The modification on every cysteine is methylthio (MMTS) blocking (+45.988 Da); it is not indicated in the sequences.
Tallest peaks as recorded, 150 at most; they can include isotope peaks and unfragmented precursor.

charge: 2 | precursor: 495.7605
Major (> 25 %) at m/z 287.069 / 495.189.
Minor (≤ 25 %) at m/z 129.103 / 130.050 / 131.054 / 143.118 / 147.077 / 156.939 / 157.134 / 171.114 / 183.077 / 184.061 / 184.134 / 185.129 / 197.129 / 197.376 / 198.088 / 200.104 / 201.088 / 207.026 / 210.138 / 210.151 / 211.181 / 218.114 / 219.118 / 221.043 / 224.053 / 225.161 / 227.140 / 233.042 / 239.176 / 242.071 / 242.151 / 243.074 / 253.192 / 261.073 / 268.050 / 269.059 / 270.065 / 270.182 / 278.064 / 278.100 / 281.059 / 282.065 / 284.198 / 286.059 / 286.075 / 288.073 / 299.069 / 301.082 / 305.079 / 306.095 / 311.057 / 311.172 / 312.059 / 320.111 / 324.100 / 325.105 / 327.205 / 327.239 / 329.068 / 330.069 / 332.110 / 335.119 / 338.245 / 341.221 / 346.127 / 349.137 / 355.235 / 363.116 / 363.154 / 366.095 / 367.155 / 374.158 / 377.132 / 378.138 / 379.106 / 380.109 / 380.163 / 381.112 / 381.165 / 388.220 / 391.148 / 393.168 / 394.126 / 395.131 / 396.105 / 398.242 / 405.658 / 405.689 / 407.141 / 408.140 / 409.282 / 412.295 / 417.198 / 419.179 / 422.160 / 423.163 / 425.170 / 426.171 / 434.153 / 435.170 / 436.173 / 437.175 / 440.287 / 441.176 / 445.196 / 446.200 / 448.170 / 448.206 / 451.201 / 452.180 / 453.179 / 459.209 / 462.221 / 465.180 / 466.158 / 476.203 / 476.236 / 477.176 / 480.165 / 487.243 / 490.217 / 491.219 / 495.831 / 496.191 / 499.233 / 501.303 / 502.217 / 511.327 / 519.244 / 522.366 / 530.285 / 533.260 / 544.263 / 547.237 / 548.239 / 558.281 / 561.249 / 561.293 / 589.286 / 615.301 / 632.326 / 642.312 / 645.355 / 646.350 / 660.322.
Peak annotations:
  130.050 y1-NH3
  131.054 y1-NH3 M+1
  147.077 y1
  157.134 a2
  185.129 b2
  200.104 y2-H2O
  201.088 y2-NH3
  218.114 y2
  219.118 y2 M+1
  242.151 GIA internal
  270.182 GVI internal
  278.064 ACG internal
  284.198 IGI internal
  306.095 CGV internal
  327.205 GVIG internal
  355.235 IGIA internal
  363.154 a4
  377.132 ACGV internal
  378.138 ACGV internal M+1
  388.220 y4
  391.148 b4
  419.179 CGVI internal
  462.221 a5
  487.243 prec-NH3^2
  490.217 b5
  491.219 b5 M+1
  501.303 y5
  632.326 a7
  642.312 b7-H2O
  660.322 b7
Candidates, best first:
#1 LACGVIGIAQ, 98%
Molecular formula: C42H75N11O12S2; Calculated mass: 989.5038 Da; Explained intensity: 29%; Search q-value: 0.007; Organism: Homo sapiens; Residues the ladder does not order: L1-A2, C3-G4

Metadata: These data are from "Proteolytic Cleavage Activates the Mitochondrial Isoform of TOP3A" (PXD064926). Derived from Homo sapiens. The protease used was trypsin. For these spectra the fragmentation method was HCD.